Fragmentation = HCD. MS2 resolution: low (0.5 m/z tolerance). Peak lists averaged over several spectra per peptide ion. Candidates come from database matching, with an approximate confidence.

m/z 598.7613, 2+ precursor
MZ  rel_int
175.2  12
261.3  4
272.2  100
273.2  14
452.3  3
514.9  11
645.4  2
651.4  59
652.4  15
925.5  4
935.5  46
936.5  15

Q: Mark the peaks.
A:
175.2	y1
272.2	y2
651.4	y5
652.4	y5 M+1
925.5	b7
935.5	y7
936.5	y7 M+1

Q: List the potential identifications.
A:
  NM(+15.99)HFYSEPR, almost certain

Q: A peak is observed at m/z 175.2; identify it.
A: At m/z 175.2 the ion is y1, which denotes the last residue (R), charge 1+.

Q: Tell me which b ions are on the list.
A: b7.